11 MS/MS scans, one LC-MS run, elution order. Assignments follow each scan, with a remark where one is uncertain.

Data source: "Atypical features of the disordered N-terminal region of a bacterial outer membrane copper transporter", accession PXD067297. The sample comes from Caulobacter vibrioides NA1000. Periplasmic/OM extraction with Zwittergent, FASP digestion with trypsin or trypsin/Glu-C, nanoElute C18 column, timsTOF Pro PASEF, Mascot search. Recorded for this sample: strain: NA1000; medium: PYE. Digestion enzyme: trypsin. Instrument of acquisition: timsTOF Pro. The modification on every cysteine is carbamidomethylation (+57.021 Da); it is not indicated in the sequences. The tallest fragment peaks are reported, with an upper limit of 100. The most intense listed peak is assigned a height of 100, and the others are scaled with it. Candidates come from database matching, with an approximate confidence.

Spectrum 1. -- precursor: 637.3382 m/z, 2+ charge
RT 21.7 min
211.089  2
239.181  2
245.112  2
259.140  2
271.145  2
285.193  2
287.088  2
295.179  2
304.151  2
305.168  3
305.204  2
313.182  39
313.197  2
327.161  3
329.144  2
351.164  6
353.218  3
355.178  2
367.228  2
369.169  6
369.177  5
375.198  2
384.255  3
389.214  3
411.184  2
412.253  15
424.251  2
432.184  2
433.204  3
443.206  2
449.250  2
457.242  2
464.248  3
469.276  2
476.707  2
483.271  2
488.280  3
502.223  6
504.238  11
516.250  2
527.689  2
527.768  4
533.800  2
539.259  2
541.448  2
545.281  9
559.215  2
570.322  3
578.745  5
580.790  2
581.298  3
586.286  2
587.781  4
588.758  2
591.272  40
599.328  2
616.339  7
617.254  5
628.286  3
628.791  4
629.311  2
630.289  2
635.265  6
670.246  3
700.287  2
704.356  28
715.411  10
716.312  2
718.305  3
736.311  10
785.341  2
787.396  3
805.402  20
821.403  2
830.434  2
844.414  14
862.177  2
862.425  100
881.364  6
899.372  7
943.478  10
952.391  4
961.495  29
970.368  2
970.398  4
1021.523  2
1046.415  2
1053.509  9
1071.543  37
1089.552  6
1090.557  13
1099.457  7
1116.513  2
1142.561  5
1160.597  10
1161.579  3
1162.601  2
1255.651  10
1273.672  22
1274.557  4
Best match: IAQVGTISANGDK
Probability: 0.99
Modified residues: none
Order not shown by the fragments: N10-K13
Annotated peaks:
  245.112 y2-NH3+
  285.193 a3+
  295.179 b3-H2O+
  313.182 b3+
  412.253 b4+
  433.204 y4+
  469.276 b5+
  504.238 y5+
  545.281 y11++
  570.322 b6+
  580.790 y12++
  591.272 y6+
  704.356 y7+
  787.396 y8-H2O+
  805.402 y8+
  844.414 y9-H2O+
  862.425 y9+
  943.478 y10-H2O+
  961.495 y10+
  1071.543 y11-H2O+
  1089.552 y11+
  1160.597 y12+
  1273.672 prec+

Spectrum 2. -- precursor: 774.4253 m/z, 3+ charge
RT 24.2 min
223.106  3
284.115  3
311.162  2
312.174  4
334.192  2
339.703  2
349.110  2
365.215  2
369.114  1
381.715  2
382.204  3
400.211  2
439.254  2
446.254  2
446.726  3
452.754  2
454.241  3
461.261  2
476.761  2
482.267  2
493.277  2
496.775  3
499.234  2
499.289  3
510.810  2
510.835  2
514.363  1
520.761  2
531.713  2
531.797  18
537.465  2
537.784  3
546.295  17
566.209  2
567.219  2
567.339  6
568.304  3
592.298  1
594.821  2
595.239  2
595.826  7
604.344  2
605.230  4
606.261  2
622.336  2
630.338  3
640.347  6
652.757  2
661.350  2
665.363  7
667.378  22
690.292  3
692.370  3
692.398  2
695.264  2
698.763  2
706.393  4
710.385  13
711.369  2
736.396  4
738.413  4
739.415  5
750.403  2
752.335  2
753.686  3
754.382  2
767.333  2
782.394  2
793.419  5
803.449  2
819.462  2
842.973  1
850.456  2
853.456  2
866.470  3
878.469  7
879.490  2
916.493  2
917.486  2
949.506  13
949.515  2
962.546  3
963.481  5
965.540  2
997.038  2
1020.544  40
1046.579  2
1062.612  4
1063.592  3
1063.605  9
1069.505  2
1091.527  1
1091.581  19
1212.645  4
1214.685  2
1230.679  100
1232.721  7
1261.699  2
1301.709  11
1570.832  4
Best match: AEKPAAAAPAAAAPAPVQAPAPSPAK
Probability: 0.99
Modified residues: none
Order not shown by the fragments: A1-K3, P4-A6, P9-A10, P20-A21, P22-K26
Annotated peaks:
  334.192 y7++
  365.215 internal PAPV
  482.267 y5-NH3+
  493.277 internal PAPVQ
  499.289 y5+
  531.797 y11++
  537.784 b13-NH3++
  546.295 b13++
  568.304 b6+
  594.821 b14++
  630.338 b15++
  667.378 y7+
  692.370 b8-H2O+
  710.385 b8+
  738.413 y8+
  866.470 y9+
  878.469 b10+
  949.515 b11+
  965.540 y10+
  997.038 y23++
  1020.544 b12+
  1063.592 a13+
  1091.581 b13+
  1230.679 y13+
  1301.709 y14+

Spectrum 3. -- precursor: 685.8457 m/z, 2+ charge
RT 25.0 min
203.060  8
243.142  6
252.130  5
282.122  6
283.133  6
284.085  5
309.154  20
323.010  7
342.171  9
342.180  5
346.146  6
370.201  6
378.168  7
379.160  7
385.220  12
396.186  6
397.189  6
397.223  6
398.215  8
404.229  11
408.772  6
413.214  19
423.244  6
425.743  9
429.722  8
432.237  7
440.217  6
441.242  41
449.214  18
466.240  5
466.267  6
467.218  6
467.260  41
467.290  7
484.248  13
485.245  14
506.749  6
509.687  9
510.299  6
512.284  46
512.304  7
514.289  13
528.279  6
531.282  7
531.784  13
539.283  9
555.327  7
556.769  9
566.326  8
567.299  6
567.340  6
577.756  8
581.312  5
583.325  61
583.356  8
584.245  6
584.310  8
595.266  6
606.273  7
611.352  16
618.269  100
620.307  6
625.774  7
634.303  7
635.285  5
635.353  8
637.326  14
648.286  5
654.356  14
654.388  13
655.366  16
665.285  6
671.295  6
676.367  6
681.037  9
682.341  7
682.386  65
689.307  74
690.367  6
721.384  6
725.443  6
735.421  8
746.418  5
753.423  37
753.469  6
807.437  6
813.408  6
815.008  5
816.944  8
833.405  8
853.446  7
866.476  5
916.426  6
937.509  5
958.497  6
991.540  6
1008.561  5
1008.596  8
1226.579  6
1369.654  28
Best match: AAGAAAVAVAPGTASAD
Probability: 0.90
Modified residues: none
Order not shown by the fragments: A1-A5, P11-T13, A14-D17
Annotated peaks:
  342.180 b5+
  385.220 a6+
  413.214 b6+
  512.284 b7+
  555.327 a8+
  583.325 b8+
  618.269 y7+
  671.295 y8-H2O+
  682.386 b9+
  689.307 y8+
  735.421 b10-H2O+
  753.423 b10+
  958.497 y11+
  1008.561 b13+

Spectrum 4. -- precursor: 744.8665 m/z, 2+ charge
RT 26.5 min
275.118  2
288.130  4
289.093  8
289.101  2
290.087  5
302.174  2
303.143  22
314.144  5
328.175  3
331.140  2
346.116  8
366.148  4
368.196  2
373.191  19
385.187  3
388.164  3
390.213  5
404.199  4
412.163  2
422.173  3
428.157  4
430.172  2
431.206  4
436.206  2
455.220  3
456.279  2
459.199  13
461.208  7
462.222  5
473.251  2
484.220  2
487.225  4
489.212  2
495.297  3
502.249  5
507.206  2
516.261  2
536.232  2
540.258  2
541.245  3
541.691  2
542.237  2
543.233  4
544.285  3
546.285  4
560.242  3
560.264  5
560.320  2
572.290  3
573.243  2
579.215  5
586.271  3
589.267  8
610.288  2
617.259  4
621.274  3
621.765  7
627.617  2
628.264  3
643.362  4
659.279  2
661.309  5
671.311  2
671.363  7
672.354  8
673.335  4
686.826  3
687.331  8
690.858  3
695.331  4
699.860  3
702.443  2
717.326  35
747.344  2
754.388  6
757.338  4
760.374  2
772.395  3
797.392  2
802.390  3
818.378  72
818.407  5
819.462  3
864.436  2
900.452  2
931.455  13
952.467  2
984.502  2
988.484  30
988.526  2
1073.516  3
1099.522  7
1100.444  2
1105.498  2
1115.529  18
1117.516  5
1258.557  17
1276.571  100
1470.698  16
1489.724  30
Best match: VICQGITGAQGTFH
Probability: 0.99
Modified residues: only the fixed ones
Order not shown by the fragments: G8-A9, F13-H14
Annotated peaks:
  289.093 internal CQ
  303.143 y2+
  314.144 internal GAQG
  346.116 internal CQG
  373.191 b3+
  404.199 y3+
  459.199 internal ICQG
  461.208 y4+
  484.220 b4-NH3+
  540.258 b5-H2O+
  541.245 b5-NH3+
  589.267 y5+
  671.363 b6+
  686.826 y13-NH3++
  695.331 y13++
  717.326 y7+
  754.388 b7-H2O+
  772.395 b7+
  818.378 y8+
  900.452 b9+
  931.455 y9+
  988.484 y10+
  1099.522 y11-NH3+
  1258.557 y12-H2O+
  1276.571 y12+

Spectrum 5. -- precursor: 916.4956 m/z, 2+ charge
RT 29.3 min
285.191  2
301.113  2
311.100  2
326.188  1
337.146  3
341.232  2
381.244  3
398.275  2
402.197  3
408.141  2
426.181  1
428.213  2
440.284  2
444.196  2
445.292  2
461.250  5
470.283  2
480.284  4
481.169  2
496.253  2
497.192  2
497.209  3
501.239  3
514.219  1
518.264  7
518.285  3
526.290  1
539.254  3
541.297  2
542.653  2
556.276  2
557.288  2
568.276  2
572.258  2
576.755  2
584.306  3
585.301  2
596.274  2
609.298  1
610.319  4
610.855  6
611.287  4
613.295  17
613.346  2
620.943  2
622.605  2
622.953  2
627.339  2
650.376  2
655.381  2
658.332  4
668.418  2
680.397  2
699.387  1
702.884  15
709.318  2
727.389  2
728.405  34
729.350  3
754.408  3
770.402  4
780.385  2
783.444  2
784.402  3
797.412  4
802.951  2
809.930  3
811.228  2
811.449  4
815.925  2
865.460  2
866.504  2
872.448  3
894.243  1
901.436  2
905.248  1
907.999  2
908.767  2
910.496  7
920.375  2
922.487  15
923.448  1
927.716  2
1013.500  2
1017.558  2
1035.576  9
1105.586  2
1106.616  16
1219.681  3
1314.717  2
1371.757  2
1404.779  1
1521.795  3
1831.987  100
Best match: VNVN(deam)GGAIAIGHPIGASGAR
Probability: 0.95
Modified residues: deamidation on N4
Order not shown by the fragments: V1-N2, V3-N4, G5-A7, P13-I14, A16-R20
Annotated peaks:
  285.191 a3+
  301.113 internal N(deam)GGA
  428.213 b4+
  461.250 y5+
  501.239 y6-NH3+
  518.264 y6+
  518.285 y11++
  585.301 a7+
  596.274 b7-NH3+
  613.295 b7+
  613.346 y7-H2O+
  702.884 y16++
  728.405 y8+
  780.385 b9-NH3+
  797.412 b9+
  809.930 y18++
  865.460 y9+
  910.496 b10+
  922.487 y10+
  1017.558 y11-H2O+
  1035.576 y11+
  1106.616 y12+
  1219.681 y13+
  1314.717 b14+
  1371.757 b15+
  1404.779 y16+
  1831.987 prec+

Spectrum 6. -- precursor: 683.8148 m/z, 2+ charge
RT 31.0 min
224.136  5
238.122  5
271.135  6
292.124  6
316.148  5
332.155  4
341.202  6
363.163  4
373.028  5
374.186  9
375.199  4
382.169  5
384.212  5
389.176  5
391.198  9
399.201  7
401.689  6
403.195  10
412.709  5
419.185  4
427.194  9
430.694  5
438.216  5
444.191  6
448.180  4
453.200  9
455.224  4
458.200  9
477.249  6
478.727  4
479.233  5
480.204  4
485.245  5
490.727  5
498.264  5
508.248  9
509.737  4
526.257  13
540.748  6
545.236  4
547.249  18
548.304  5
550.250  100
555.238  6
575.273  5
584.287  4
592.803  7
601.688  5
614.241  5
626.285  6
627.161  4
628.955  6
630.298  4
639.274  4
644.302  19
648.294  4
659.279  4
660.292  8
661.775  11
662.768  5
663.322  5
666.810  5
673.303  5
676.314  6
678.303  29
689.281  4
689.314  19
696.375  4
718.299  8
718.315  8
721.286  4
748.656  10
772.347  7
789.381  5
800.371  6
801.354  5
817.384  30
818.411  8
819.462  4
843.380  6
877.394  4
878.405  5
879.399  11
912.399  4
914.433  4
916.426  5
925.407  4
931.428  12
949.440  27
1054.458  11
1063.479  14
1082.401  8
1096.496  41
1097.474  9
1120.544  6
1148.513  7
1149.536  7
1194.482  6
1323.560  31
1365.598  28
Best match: GNVPSAYQPSFAE
Probability: 0.99
Modified residues: none
Order not shown by the fragments: G1-V3, P4-S5, S10-E13
Annotated peaks:
  363.163 internal AYQ
  403.195 internal PSFA
  453.200 y4+
  455.224 b5+
  498.264 a6+
  508.248 b6-H2O+
  526.257 b6+
  547.249 internal PSAYQ
  550.250 y5+
  644.302 internal PSAYQP
  660.292 y6-H2O+
  678.303 y6+
  689.314 b7+
  789.381 a8+
  800.371 b8-NH3+
  817.384 b8+
  912.399 y8+
  914.433 b9+
  1096.496 y10+

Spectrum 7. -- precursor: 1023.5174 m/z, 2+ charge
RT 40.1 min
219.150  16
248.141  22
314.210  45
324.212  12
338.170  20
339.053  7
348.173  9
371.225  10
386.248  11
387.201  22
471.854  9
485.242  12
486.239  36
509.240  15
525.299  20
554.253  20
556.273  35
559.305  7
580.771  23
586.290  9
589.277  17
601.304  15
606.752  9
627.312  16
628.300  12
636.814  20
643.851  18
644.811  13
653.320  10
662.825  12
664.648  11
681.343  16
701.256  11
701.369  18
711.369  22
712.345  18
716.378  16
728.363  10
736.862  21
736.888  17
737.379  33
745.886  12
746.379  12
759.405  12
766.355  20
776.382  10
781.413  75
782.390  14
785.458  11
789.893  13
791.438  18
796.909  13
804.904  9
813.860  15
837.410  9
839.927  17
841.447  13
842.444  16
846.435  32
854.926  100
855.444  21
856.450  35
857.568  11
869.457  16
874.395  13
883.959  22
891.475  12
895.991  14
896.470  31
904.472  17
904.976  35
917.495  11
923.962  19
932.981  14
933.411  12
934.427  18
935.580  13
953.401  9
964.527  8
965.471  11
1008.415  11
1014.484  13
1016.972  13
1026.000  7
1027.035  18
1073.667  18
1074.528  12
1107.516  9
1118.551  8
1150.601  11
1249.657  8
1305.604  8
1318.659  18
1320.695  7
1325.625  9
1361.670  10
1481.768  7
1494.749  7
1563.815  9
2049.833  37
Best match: TVLAPTSAHGTNPATAAFVGY
Probability: 0.99
Modified residues: none
Order not shown by the fragments: T1-L3, A4-A8, H9-N12, P13-A14
Annotated peaks:
  314.210 b3+
  338.170 y3+
  485.242 y4+
  556.273 y5+
  627.312 y6+
  644.811 y13-NH3++
  653.320 y13++
  701.369 b15-H2O++
  728.363 y7+
  736.888 b16-H2O++
  737.379 b16-NH3++
  745.886 b16++
  781.413 b17++
  846.435 b18-NH3++
  854.926 b18++
  904.472 b19++
  904.976 b19++ iso1
  917.495 b10-H2O+
  923.962 b20-H2O++
  932.981 b20++
  1150.601 b12+
  1305.604 y13+
  1318.659 b14+

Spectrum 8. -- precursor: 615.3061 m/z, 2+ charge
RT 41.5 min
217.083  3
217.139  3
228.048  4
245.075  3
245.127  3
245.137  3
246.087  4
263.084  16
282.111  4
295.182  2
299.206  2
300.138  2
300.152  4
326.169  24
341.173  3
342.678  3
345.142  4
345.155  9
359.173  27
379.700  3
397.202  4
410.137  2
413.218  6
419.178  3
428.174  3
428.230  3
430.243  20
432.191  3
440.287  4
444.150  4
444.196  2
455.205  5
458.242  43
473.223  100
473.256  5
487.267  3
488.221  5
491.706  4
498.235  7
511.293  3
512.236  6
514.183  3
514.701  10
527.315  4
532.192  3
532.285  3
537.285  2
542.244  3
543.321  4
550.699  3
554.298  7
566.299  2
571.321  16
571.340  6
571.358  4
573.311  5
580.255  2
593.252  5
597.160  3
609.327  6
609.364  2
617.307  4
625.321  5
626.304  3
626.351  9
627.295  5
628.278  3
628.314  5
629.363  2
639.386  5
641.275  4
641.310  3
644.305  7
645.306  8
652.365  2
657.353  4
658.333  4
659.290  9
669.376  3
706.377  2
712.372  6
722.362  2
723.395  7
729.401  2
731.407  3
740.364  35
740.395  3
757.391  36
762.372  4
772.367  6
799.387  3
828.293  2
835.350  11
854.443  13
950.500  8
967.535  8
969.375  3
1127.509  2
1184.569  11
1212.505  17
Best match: IMNVIGEPIDE
Probability: 0.99
Modified residues: none
Order not shown by the fragments: I1-M2, G6-E7, D10-E11
Annotated peaks:
  217.139 a2+
  245.075 y2-H2O+
  245.137 b2+
  263.084 y2+
  300.152 internal IGE
  326.169 internal PID
  359.173 b3+
  455.205 y4-H2O+
  458.242 b4+
  473.223 y4+
  554.298 b5-NH3+
  571.321 b5+
  641.275 y6-H2O+
  659.290 y6+
  740.364 b7-NH3+
  757.391 b7+
  772.367 y7+
  854.443 b8+
  950.500 b9-NH3+
  967.535 b9+

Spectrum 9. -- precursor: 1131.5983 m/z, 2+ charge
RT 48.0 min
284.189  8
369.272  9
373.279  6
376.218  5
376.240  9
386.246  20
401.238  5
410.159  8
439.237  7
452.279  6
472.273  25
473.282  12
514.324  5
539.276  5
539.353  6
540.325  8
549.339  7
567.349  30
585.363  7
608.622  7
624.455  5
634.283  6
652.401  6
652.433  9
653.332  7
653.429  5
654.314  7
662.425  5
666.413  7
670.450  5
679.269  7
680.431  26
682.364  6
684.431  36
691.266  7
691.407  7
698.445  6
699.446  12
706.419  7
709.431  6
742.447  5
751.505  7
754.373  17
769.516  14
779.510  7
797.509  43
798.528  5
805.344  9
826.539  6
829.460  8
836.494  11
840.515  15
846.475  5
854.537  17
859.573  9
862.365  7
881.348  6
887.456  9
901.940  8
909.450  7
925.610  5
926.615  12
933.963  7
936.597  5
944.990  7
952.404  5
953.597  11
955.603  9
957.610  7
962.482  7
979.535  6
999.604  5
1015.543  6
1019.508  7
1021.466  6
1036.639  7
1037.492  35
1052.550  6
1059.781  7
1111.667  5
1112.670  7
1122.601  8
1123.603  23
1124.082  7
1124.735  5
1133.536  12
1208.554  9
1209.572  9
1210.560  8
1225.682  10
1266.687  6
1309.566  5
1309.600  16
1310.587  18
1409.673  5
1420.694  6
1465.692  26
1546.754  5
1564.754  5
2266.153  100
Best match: IIGITSIVGVTGNPGQ(deam)TNYAASK
Probability: 0.95
Modified residues: deamidation on Q16
Order not shown by the fragments: I1-S6, P14-Q16, A20-K23
Annotated peaks:
  376.218 y4+
  401.238 internal TSIV
  539.276 y5+
  567.349 b6-H2O+
  585.363 b6+
  653.332 y6+
  670.450 a7+
  680.431 b7-H2O+
  698.445 b7+
  754.373 y7+
  769.516 a8+
  779.510 b8-H2O+
  797.509 b8+
  826.539 a9+
  854.537 b9+
  925.610 a10+
  953.597 b10+
  1036.639 b11-H2O+
  1037.492 y10+
  1111.667 b12+
  1112.670 b12+ iso1
  1122.601 prec-H2O++
  1133.536 y11-H2O+
  1208.554 y12+
  1309.600 y13+
  1465.692 y15+
  1546.754 y16-H2O+
  1564.754 y16+

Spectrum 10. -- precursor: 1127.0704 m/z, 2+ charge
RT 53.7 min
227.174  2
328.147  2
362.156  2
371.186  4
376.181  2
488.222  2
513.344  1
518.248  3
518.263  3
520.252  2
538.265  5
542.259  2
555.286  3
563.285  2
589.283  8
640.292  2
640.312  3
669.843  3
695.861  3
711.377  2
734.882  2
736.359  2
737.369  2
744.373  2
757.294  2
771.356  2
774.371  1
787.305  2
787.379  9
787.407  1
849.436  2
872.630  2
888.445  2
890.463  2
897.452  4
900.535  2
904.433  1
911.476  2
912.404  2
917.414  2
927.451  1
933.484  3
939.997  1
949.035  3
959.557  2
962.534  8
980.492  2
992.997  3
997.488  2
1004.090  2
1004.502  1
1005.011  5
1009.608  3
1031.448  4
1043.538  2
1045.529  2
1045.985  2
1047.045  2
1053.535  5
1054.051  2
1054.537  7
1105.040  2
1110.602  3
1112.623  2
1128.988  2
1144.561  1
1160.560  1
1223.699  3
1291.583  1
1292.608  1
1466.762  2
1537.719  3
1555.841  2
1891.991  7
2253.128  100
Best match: ALSHEPTILFLDEPTAGVDVE
Probability: 0.99
Modified residues: none
Order not shown by the fragments: A1-E5, P6-T7, F10-L11, D12-E13, P14-T15, G17-V18, D19-V20
Annotated peaks:
  362.156 y3+
  518.248 y5+
  520.252 b5-H2O+
  538.265 b5+
  589.283 y6+
  736.359 b7+
  787.379 y8+
  849.436 b8+
  962.534 b9+
  1031.448 y10+
  1053.535 b20++
  1291.583 y12+
  1466.762 b13+
  1891.991 b18+
  2253.128 prec+

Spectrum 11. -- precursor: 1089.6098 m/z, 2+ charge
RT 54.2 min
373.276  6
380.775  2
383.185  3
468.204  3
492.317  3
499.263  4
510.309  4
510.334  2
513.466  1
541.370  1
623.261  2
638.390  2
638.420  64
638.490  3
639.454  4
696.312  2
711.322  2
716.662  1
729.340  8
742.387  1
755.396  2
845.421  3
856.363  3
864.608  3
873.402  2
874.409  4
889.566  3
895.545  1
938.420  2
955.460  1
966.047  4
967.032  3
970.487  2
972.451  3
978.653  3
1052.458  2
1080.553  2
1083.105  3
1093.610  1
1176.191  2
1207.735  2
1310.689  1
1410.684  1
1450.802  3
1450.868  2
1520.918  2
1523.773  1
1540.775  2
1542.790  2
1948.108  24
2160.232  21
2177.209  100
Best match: Q(deam)TPTTQAGSVDLNLIPPALIK
Probability: 0.75
Alternatives: QTPTTQ(deam)AGSVDLNLIPPALIK - 0.15
Localization is not certain.
Annotated peaks (top candidate):
  373.276 y3+
  492.317 internal PPALI
  541.370 y5+
  638.420 y6+
  711.322 b7-H2O+
  729.340 b7+
  856.363 b9-NH3+
  864.608 y8+
  873.402 b9+
  966.047 y19-NH3++
  972.451 b10+
  978.653 y9+
  1410.684 b14-NH3+
  1520.918 y15+
  1523.773 b15-NH3+
  1540.775 b15+
  1948.108 y19+